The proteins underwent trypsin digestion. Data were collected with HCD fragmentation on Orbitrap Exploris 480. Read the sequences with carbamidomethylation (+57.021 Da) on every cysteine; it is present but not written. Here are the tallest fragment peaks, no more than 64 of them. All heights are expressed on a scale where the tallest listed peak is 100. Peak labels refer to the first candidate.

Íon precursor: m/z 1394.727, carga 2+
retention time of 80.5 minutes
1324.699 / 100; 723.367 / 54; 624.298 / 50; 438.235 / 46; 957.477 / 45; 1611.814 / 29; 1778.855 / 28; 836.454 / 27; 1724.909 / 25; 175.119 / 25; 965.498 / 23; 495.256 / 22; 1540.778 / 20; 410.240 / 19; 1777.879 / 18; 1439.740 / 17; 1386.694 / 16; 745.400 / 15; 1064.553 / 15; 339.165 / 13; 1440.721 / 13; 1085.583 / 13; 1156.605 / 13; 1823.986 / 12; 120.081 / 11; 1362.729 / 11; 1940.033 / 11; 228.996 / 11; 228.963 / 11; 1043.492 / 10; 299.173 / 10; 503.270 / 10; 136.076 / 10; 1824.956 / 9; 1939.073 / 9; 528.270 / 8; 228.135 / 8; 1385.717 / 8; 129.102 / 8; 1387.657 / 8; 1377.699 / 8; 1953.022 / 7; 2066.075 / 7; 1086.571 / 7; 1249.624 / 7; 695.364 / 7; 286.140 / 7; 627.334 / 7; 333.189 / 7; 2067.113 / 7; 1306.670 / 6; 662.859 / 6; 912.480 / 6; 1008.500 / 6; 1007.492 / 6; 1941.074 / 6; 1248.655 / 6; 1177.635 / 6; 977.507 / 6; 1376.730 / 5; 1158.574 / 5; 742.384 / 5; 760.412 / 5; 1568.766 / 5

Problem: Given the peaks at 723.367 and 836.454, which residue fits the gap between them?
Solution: A gap of 113.087 fits leucine or isoleucine (L/I), residue mass 113.084.

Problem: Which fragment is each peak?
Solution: y12 at 1324.699, b7 at 723.367, b6 at 624.298, b4 at 438.235, y8 at 957.477, y15 at 1611.814, b8 at 836.454, y16 at 1724.909, y1 at 175.119, b9 at 965.498, b5 at 495.256, y14 at 1540.778, a4 at 410.240, y13 at 1439.740, y6 at 745.400, b10 at 1064.553, b3 at 339.165, y9 at 1085.583, y10 at 1156.605, y17 at 1823.986, y4 at 503.270, internal IN at 228.135, precursor-H2O 2+ at 1385.717, y18 at 1953.022, y19 at 2066.075, internal VGE at 286.140, y12-H2O at 1306.670, y17 2+ at 912.480, b11 at 1177.635

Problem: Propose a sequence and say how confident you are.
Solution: [-17.0265]-QINVGEVLEVLATDPAAKPDIEAWAR - near certain

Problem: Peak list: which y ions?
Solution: y1, y4, y6, y8, y9, y10, y12, y13, y14, y15, y16, y17, y18 and y19.

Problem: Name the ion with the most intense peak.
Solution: Identity of m/z 1324.699: y12 - the last 12 residues (PAAKPDIEAWAR), charge 1+.

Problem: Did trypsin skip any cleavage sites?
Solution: None.

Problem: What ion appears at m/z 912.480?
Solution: m/z 912.480 is identified as y17 2+, representing the last 17 residues (VLATDPAAKPDIEAWAR), charge 2+.